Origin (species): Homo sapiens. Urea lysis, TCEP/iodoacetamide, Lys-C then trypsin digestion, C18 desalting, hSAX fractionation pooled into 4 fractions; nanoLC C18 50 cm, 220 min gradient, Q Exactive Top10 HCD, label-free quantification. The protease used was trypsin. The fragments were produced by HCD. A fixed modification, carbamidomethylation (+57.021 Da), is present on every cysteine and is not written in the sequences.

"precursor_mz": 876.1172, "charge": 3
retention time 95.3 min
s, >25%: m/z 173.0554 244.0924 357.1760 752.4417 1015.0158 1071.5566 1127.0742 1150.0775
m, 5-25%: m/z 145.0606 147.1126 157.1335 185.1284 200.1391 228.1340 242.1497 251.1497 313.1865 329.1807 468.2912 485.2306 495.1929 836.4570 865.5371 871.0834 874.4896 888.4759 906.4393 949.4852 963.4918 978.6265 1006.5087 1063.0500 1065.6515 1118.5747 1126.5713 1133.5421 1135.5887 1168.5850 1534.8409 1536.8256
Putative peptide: (carb)-EALQINQDHPDAWSLIGNLHLAK
Estimated probability: 0.99
Modified residues: carbamylation on the N-terminus
Chemical formula: C116H180N34O36
Theoretical neutral mass: 2625.3299 Da
Error: -0.1 ppm
Matched intensity: 82%
Cleavages seen: 12 of 22
Protein match: RNA polymerase-associated protein CTR9 homolog (CTR9, Q6PD62)
Peak assignments: 145.0606 (a1) | 147.1126 (y1) | 157.1335 (int AL-CO) | 173.0554 (b1) | 185.1284 (int AL) | 200.1391 (y2-H2O) | 228.1340 (int IN) | 242.1497 (int LQ) | 244.0924 (b2) | 251.1497 (int LH) | 313.1865 (int ALQ) | 329.1807 (a3) | 357.1760 (b3) | 468.2912 (y4) | 485.2306 (b4) | 495.1929 (int NQDH) | 752.4417 (y7) | 836.4570 (y15 2+) | 865.5371 (y8) | 949.4852 (y17-NH3 2+) | 1006.5087 (y18-NH3 2+) | 1015.0158 (y18 2+) | 1063.0500 (y19-NH3 2+) | 1065.6515 (y10) | 1071.5566 (y19 2+) | 1126.5713 (y20-H2O 2+) | 1127.0742 (y20-NH3 2+) | 1135.5887 (y20 2+) | 1534.8409 (y14)